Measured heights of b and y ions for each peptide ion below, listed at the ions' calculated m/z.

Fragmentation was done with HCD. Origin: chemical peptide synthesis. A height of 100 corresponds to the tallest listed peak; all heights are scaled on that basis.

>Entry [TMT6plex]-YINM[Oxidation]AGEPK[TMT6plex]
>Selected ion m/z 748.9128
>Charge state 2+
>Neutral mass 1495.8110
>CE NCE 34
[376.276,9.0](y1) [393.234,47.0](b1) [473.328,100.0](y2) [506.318,26.0](b2) [602.371,5.0](y3) [620.361,19.0](b3)
[659.393,18.0](y4) [730.430,19.0](y5) [767.396,4.0](b4) [838.433,3.0](b5) [877.465,2.0](y6) [895.455,2.0](b6)
[991.508,5.0](y7) [1024.497,13.0](b7) [1104.592,3.0](y8)

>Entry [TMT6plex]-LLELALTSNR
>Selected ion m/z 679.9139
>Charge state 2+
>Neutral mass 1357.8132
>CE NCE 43
[175.119,67.0](y1) [289.162,10.0](y2) [343.254,97.0](b1) [376.194,15.0](y3) [456.338,44.0](b2) [477.242,15.0](y4)
[585.381,100.0](b3) [590.326,12.0](y5) [661.363,18.0](y6) [698.465,79.0](b4) [769.502,92.0](b5) [774.447,38.0](y7)
[882.586,19.0](b6) [903.489,21.0](y8) [983.634,4.0](b7) [1016.573,31.0](y9)

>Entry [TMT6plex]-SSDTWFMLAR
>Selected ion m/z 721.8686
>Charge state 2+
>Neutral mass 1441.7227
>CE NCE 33
[175.119,80.0](y1) [246.156,10.0](y2) [317.202,22.0](b1) [359.240,10.0](y3) [404.234,9.0](b2) [490.281,7.0](y4)
[519.261,100.0](b3) [520.255,17.0](y8++) [620.309,22.0](b4) [637.349,8.0](y5) [806.388,47.0](b5) [823.428,9.0](y6)
[924.476,69.0](y7) [953.457,48.0](b6) [1039.503,9.0](y8) [1084.497,38.0](b7) [1126.535,14.0](y9) [1197.581,11.0](b8)
[1268.618,15.0](b9)

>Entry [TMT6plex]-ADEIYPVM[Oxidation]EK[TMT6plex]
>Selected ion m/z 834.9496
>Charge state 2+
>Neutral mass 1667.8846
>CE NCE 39
[301.207,18.0](b1) [376.276,37.0](y1) [416.234,71.0](b2) [505.318,16.0](y2) [545.277,100.0](b3) [652.354,3.0](y3)
[658.361,61.0](b4) [821.424,48.0](b5) [848.475,6.0](y5) [918.477,4.0](b6) [1011.538,2.0](y6) [1017.545,7.0](b7)

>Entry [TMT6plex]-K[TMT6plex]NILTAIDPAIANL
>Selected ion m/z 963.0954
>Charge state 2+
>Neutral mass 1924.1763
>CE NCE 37
[246.145,4.0](y2) [317.182,1.0](y3) [587.428,4.0](b1) [598.356,3.0](y6) [606.908,19.0](b7++) [664.421,100.0](b8++)
[701.471,3.0](b2) [712.948,10.0](b9++) [748.466,17.0](b10++) [805.008,2.0](b11++) [814.555,4.0](b3) [927.639,5.0](b4)
[1028.687,4.0](b5) [1099.724,7.0](b6) [1212.808,4.0](b7) [1327.835,11.0](b8)

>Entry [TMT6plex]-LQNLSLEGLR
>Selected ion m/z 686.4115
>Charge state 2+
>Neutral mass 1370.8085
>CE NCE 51
[175.119,100.0](y1) [288.203,6.0](y2) [343.254,66.0](b1) [345.224,48.0](y3) [471.313,70.0](b2) [474.267,6.0](y4)
[585.356,91.0](b3) [587.351,5.0](y5) [674.383,6.0](y6) [698.440,23.0](b4) [785.472,23.0](b5) [787.467,5.0](y7)
[898.556,3.0](b6) [901.510,2.0](y8) [1029.569,2.0](y9)

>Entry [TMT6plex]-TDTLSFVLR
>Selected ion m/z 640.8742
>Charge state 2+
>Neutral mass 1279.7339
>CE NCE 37
[175.119,100.0](y1) [288.203,7.0](y2) [331.218,12.0](b1) [387.271,5.0](y3) [446.245,52.0](b2) [534.340,5.0](y4)
[547.292,22.0](b3) [621.372,11.0](y5) [660.377,27.0](b4) [734.456,10.0](y6) [747.409,68.0](b5) [835.504,76.0](y7)
[894.477,71.0](b6) [950.531,24.0](y8) [993.545,43.0](b7) [1106.630,18.0](b8)

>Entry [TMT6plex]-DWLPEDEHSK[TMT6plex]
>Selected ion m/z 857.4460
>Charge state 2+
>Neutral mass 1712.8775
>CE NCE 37
[345.197,100.0](b1) [376.276,32.0](y1) [422.722,2.0](y5++) [463.308,39.0](y2) [531.276,86.0](b2) [535.769,6.0](y7++)
[600.367,26.0](y3) [644.361,52.0](b3) [729.409,27.0](y4) [741.413,1.0](b4) [844.436,10.0](y5) [870.456,5.0](b5)
[973.479,4.0](y6) [985.483,20.0](b6) [1070.532,60.0](y7) [1114.525,8.0](b7) [1183.616,7.0](y8) [1251.584,3.0](b8)
[1369.695,5.0](y9)